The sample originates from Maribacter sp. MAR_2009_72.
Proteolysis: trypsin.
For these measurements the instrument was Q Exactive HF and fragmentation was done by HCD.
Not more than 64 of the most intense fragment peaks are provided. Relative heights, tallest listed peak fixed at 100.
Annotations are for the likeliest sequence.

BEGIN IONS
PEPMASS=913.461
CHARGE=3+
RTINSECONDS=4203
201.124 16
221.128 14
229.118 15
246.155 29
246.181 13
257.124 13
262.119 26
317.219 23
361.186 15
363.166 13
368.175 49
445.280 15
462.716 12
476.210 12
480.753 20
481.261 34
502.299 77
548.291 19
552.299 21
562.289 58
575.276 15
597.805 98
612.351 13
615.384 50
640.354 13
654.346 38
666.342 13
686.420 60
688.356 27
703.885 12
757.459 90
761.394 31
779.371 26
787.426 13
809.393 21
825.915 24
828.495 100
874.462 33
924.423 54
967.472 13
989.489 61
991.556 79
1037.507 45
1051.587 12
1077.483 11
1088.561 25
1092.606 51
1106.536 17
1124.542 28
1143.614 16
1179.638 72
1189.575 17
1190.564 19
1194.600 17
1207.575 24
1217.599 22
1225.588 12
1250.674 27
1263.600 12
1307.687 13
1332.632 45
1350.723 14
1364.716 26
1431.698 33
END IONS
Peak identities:
b10^2	597.805
y9	989.489
b9^2	562.289
y12	1332.632
b11^2	654.346
y13	1431.698
y8	874.462
b13^2	761.394
y2	246.155
y6	688.356
y10	1088.561
b14^2	825.915
y11	1217.599
b8^2	480.753
b10	1194.600
b9-NH3	1106.536
a2	201.124
y3	361.186
b2	229.118
y5	575.276
b5	612.351
b11	1307.687
b17-H2O^2	967.472
y7	787.426
y4	476.210
b12^2	703.885
Ranked matches:
1. DLVQRPHNYAIVDEVDSVLVDDAR (near certain, 99%)
Elemental formula: C118H188N34O41
Bond coverage: 17 of 23
Measured neutral mass: 2737.361 Da
Order not shown by the fragments: D1-L2, V3-R5, P6-N8, A23-R24